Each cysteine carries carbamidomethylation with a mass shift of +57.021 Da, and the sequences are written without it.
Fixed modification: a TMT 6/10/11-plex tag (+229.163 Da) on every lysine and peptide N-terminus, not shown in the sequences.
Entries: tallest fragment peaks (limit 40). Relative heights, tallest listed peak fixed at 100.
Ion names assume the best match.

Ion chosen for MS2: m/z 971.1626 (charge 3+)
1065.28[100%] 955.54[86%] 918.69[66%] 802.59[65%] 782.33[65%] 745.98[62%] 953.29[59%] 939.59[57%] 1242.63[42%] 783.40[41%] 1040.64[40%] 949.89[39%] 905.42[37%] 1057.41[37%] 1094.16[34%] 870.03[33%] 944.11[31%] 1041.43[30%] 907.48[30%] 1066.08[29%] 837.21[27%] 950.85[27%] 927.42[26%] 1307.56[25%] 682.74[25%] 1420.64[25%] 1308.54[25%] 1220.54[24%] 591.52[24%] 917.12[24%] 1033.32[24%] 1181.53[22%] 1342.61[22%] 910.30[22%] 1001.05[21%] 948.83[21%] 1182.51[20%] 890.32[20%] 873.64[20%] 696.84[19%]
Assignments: y(8) = 782.33; y(9) = 910.30; y(10) = 1057.41; y(11) = 1220.54; y(12) = 1307.56; y(13) = 1420.64; b(10) = 1181.53; b(10)^2 = 591.52; b(13)^2 = 745.98; b(14)^2 = 802.59; b(16)^2 = 927.42; b(17)^2 = 1001.05; b(18)^2 = 1065.28; y(8) iso1 = 783.40; b(10) iso1 = 1182.51; y(12) iso1 = 1308.54
Hits:
1) HNPGGPSSAM[+15.9949]PLVLSYFQGPEAGPVR selected as M+1, moderate

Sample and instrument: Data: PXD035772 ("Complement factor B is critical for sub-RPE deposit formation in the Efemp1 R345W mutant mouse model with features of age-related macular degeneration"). Sample source (organism): Mus musculus. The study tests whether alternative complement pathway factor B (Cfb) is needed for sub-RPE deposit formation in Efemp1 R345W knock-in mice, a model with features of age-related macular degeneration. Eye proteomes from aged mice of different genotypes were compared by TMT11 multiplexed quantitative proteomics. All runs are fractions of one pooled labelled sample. The digestion used trypsin. MS instrument: Orbitrap Fusion Lumos | fragmentation: CID. Fragments were measured at unit resolution, so match them within 0.5 m/z.